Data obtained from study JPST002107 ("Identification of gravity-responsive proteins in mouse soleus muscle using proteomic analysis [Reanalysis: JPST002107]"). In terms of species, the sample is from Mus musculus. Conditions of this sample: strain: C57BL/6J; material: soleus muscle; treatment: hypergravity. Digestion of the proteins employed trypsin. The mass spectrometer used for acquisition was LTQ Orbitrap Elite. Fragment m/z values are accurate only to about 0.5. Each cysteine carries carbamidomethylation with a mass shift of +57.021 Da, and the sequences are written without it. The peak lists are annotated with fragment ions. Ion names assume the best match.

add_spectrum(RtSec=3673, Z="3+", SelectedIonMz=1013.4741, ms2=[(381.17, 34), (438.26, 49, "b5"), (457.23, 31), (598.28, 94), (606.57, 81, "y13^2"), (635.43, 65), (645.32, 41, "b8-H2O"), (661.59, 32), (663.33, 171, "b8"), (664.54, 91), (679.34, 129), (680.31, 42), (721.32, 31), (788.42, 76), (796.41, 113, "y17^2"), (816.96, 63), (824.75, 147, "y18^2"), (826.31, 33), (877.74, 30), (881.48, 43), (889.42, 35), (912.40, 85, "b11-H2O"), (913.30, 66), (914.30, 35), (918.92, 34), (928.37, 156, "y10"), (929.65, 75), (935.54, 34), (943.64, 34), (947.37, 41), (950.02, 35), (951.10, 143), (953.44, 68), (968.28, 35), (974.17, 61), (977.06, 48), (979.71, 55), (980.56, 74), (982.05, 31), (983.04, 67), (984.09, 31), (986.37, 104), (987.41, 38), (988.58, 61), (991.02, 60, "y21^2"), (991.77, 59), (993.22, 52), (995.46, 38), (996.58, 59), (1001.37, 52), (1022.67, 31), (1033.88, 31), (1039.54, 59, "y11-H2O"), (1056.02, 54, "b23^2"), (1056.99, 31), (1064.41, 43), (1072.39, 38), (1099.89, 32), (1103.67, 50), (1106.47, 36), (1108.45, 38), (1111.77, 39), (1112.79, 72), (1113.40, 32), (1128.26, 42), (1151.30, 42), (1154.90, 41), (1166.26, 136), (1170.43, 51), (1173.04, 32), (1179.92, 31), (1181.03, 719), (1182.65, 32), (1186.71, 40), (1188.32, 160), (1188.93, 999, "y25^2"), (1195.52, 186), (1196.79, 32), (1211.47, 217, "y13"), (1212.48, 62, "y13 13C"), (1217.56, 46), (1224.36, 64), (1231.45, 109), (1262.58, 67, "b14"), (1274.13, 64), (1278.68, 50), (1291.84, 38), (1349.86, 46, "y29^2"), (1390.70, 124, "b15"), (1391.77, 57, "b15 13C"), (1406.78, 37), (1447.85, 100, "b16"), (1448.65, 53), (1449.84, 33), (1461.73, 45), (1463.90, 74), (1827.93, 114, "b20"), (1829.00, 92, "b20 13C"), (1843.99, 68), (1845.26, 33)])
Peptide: GLP[Oxidation]GPPGAP[Oxidation]GPQGFQGPPGEPGEP[Oxidation]GGSGPMGPR (long shot, 30%); else GLP[Oxidation]GPP[Oxidation]GAPGPQGFQGPPGEPGEP[Oxidation]GGSGPMGPR (long shot, 5%); else another sequence or form (likely, 65%)
The peaks do not settle the modification site.